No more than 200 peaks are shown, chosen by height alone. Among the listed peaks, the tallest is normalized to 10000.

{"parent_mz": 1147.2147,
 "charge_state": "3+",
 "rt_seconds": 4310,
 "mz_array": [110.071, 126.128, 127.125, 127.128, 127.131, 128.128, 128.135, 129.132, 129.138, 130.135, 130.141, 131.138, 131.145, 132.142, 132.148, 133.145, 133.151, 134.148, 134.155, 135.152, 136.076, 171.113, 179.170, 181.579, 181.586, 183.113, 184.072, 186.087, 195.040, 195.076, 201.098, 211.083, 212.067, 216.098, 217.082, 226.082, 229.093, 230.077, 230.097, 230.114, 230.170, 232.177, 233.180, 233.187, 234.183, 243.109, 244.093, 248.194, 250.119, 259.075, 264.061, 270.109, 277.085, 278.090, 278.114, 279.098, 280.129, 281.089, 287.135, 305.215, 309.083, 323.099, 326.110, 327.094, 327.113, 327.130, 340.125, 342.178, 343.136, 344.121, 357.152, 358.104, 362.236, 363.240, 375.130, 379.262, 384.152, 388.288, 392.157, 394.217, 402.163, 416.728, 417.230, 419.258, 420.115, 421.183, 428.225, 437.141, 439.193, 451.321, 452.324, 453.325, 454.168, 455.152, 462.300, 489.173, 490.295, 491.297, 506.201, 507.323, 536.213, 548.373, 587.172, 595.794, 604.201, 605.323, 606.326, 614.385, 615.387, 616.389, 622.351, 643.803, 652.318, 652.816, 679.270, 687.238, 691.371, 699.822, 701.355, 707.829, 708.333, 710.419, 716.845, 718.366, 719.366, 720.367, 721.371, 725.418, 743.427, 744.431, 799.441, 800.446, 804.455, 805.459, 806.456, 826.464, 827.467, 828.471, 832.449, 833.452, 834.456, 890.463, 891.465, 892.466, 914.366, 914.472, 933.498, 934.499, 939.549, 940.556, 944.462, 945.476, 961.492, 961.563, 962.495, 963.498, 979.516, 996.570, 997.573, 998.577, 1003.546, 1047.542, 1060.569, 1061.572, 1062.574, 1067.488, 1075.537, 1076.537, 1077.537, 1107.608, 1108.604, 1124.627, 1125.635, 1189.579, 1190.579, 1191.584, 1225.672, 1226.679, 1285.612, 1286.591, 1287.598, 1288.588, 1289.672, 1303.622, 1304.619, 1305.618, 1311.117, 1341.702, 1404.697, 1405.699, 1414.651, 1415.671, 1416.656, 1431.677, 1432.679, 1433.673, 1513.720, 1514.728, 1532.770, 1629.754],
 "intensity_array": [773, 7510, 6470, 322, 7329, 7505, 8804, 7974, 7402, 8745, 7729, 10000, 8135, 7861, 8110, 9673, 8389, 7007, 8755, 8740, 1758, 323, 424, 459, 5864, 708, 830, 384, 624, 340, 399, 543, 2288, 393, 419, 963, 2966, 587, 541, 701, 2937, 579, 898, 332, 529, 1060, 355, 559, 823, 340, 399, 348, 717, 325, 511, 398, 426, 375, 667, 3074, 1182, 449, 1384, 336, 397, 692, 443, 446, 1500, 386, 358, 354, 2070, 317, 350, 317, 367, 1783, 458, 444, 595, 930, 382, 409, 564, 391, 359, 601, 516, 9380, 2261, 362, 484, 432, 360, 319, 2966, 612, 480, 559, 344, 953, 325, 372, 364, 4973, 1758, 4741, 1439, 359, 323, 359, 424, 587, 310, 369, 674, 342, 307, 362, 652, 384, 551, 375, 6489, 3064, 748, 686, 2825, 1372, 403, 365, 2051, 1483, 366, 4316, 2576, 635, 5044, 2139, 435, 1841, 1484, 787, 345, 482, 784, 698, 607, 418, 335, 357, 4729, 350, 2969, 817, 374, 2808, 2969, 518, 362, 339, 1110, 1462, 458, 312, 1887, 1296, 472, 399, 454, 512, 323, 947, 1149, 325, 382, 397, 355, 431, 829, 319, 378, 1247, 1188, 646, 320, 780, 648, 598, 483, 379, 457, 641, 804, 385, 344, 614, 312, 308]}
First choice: (tmtpro)-GQDNLENNNQVNNNYDTQGIM(ox)EYK(tmtpro) (very high)
Modifications: a TMTpro tag on the N-terminus, oxidation on M21 and a TMTpro tag on K24 | Theoretical neutral mass: 3438.6243 Da | Mass error: -0.6 ppm | Intensity explained: 84% | Backbone bonds with an ion: 18 of 23 | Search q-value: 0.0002 | Source protein: CCAAT-box DNA binding protein subunit B (PF3D7_0618000, C6KT20) | Protein positions: 66-89 | Organism: Plasmodium falciparum | Precursor neutral mass: 3438.622 Da | Order not fixed by the main ion series: V11-Y15, T17-Q18
Labelled peaks: 451.321 y1, 614.385 y2, 743.427 y3, 890.463 y4, 1003.546 y5, 1060.569 y6, 1289.672 y8, 1404.697 y9, 362.236 b1, 490.295 b2, 605.323 b3, 719.366 b4, 832.449 b5, 961.492 b6, 1075.537 b7, 1189.579 b8, 1303.622 b9, 1431.677 b10, 725.418 y3-H2O, 826.464 y4-CH4SO, 939.549 y5-CH4SO, 996.570 y6-CH4SO, 1124.627 y7-CH4SO, 1225.672 y8-CH4SO, 701.355 b4-H2O, 944.462 b6-NH3, 1285.612 b9-H2O, 1286.591 b9-NH3, 1414.651 b10-NH3, 1513.720 b11-NH3, 462.300 a2, 691.371 a4, 804.455 a5, 933.498 a6, 1047.542 a7, 171.113 int(GI), 186.087 int(QG), 201.098 int(NN-CO), 216.098 int(QD-CO), 217.082 int(DT), 229.093 int(NN), 230.077 int(DN), 230.114 int(TQ), 243.109 int(NQ), 244.093 int(QD), 250.119 int(NY-CO), 259.075 int(M(ox)E-H2O), 277.085 int(M(ox)E), 278.114 int(NY), 279.098 int(YD), 287.135 int(TQG), 342.178 int(NQV), 343.136 int(NNN), 357.152 int(NNQ), 392.157 int(NNY), 402.163 int(DTQG), 506.201 int(NNNY), 136.076 Imm-Y, 305.215 cleaved tag, 126.128 tag reporter, 127.125 tag reporter, 127.128 tag reporter, 127.131 tag reporter, 128.128 tag reporter, 128.135 tag reporter, 129.132 tag reporter, 129.138 tag reporter, 130.135 tag reporter, 130.141 tag reporter, 131.138 tag reporter, 131.145 tag reporter, 132.142 tag reporter, 132.148 tag reporter, 133.145 tag reporter, 133.151 tag reporter, 134.148 tag reporter, 134.155 tag reporter, 135.152 tag reporter, 230.097 int(NN) M+1, 278.090 int(M(ox)E) M+1, 363.240 b1 M+1, 452.324 y1 M+1, 453.325 y1 M+2, 491.297 b2 M+1, 606.326 b3 M+1, 615.387 y2 M+1, 616.389 y2 M+2, 720.367 b4 M+1, 721.371 b4 M+2, 744.431 y3 M+1, 805.459 a5 M+1, 806.456 a5 M+2, 827.467 y4-CH4SO M+1, 828.471 y4-CH4SO M+2, 833.452 b5 M+1, 834.456 b5 M+2, 891.465 y4 M+1, 892.466 y4 M+2, 934.499 a6 M+1, 940.556 y5-CH4SO M+1, 962.495 b6 M+1, 963.498 b6 M+2, 997.573 y6-CH4SO M+1, 998.577 y6-CH4SO M+2, 1061.572 y6 M+1, 1062.574 y6 M+2, 1076.537 b7 M+1, 1077.537 b7 M+2, 1125.635 y7-CH4SO M+1, 1190.579 b8 M+1, 1191.584 b8 M+2, 1226.679 y8-CH4SO M+1, 1304.619 b9 M+1, 1305.618 b9 M+2, 1405.699 y9 M+1, 1432.679 b10 M+1, 1433.673 b10 M+2, 1514.728 b11-NH3 M+1

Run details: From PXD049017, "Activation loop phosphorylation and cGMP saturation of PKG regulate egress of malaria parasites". The sample comes from Plasmodium falciparum 3D7. The sample: strain: 3D7; material: schizonts; treatment: compound 2 for 2 h then washout for 15 min; extract: phosphopeptides (SMOAC TiO2 and Fe-NTA), high pH reversed-phase fraction; tmt mix: PKG-GFP control, pkg T695A and pkg T695E lines (rapamycin treated), 3 biological x 2 technical replicates; fraction: 4. The enzyme used for digestion was trypsin. The instrument in this experiment was Orbitrap Eclipse; ions were fragmented by HCD.